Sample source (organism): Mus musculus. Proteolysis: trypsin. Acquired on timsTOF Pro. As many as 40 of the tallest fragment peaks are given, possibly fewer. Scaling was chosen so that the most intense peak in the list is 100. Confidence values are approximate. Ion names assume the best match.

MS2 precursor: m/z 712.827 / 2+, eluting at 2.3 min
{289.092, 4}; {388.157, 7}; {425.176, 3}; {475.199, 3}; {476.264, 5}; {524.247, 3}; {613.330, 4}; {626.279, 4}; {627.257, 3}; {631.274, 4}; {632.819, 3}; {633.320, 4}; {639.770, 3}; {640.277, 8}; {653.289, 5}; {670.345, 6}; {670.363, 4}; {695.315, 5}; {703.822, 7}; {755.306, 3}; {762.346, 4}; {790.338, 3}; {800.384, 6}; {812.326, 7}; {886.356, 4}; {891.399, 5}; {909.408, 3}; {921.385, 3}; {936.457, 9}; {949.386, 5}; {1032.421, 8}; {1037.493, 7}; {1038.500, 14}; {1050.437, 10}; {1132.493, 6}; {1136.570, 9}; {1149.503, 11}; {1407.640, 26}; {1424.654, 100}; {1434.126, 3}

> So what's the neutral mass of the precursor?
Taking the proton mass 1.00728 off the m/z and then multiplying by 2 gives 1423.639 Da.

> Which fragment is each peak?
476.264	y4
613.330	y5 +H
670.345	y6 +G
936.457	y8 +HE
1037.493	y9 +T
1136.570	y10 +V
632.819	y11 2+ +Q
289.092	b2 +C[+57.0215]Q
388.157	b3 +V
626.279	b5 +TH
755.306	b6 +E
812.326	b7 +G
949.386	b8 +H
475.199	b8 2+
1050.437	b9 +T
1149.503	b10 +V
639.770	b11 2+ +E
1032.421	b9-H2O
1132.493	b10-NH3
631.274	b11-NH3 2+
703.822	prec-H2O 2+
1424.654	prec
425.176	int(THEG)
633.320	y11 2+ iso1

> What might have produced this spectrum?
C[+57.0215]QVTHEGHTVEK
Match confidence: 99%

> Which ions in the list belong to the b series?
b2, b3, b5, b6, b7, b8, b9, b10 and b11.